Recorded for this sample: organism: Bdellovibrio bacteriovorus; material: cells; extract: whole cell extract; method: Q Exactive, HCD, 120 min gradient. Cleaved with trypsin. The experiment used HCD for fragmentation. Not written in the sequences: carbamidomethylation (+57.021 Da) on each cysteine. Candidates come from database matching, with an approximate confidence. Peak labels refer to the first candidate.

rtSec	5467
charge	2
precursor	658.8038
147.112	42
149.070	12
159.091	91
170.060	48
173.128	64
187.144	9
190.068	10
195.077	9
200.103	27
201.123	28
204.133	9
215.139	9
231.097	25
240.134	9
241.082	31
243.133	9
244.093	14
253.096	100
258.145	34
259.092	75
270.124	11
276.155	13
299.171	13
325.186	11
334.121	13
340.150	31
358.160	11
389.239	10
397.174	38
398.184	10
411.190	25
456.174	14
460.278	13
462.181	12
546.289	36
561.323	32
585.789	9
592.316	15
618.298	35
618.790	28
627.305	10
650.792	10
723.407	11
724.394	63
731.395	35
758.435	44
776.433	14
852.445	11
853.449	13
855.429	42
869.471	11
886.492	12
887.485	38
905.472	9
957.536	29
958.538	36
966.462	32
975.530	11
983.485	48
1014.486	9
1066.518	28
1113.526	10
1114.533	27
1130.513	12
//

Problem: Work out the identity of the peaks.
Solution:
147.112 → y1 +K
276.155 → y2 +E
389.239 → y3 +L
460.278 → y4 +A
561.323 → y5 +T
724.394 → y6 +Y
855.429 → y7 +M
983.485 → y8 +Q
1130.513 → y9 +M(ox)
334.121 → b2 +WM(ox)
462.181 → b3 +Q
258.145 → y2-H2O
966.462 → y8-NH3
1066.518 → y9-CH4SO
270.124 → b2-CH4SO
398.184 → b3-CH4SO
159.091 → imm(W)

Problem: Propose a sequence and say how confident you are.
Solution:
* WM(ox)QMYTALEK: high
Looks chimeric with: EEVAQVLAQAEK, charge 2, m/z 657.85; its peaks: b2 259.092, b3 358.160, y5 546.289, y7 758.435, y8 886.492, y9 957.536